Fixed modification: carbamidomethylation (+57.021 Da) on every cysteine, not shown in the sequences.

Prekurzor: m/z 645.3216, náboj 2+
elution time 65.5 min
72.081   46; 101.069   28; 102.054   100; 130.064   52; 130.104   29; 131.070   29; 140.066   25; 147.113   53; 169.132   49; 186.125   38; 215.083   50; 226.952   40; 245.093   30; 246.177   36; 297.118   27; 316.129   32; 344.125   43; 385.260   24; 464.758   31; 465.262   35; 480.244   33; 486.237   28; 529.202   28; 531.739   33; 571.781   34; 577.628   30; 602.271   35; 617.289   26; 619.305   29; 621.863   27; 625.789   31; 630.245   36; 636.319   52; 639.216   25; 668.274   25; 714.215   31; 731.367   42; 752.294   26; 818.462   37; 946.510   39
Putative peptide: (fo)-WEQGTSVDIVK
Probability correct: 90%
Mods: formylation on the N-terminus
Molecular formula: C57H88N14O20
Mass error: -1.0 ppm
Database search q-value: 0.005
Protein: ABC transporter substrate-binding protein (dppA, I3R0P6)
Neutral mass: 1288.629 Da
Order not shown by the fragments: S6-I9
Marked peaks:
72.081   46 imm. V; 101.069   28 unassigned; 102.054   100 imm. E; 130.064   52 unassigned; 130.104   29 unassigned; 131.070   29 unassigned; 140.066   25 unassigned; 147.113   53 y1; 169.132   49 unassigned; 186.125   38 unassigned; 215.083   50 b1; 226.952   40 unassigned; 245.093   30 unassigned; 246.177   36 y2; 297.118   27 unassigned; 316.129   32 a2; 344.125   43 b2; 385.260   24 unassigned; 464.758   31 y9-H2O++; 465.262   35 y9-H2O++ isotope; 480.244   33 unassigned; 486.237   28 unassigned; 529.202   28 b4; 531.739   33 unassigned; 571.781   34 unassigned; 577.628   30 unassigned; 602.271   35 unassigned; 617.289   26 unassigned; 619.305   29 unassigned; 621.863   27 unassigned; 625.789   31 unassigned; 630.245   36 b5; 636.319   52 parent-H2O++; 639.216   25 unassigned; 668.274   25 unassigned; 714.215   31 unassigned; 731.367   42 unassigned; 752.294   26 unassigned; 818.462   37 y8; 946.510   39 y9

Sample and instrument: The sample material stems from Haloferax mediterranei ATCC 33500. The sample: strain: R-4 (ATCC 33500); material: membrane fraction (detergent micelles); genotype: wild type; treatment: anaerobic with 50 mM nitrate (denitrifying); time: 6 days anaerobic incubation; medium: 20% salt water with 0.5% yeast extract; extract: Triton X-100 solubilised membrane proteins; method: reversed-phase peptide LC, positive ESI QTOF, Auto MS/MS. Protease for the digest: trypsin. Fragmentation by CID.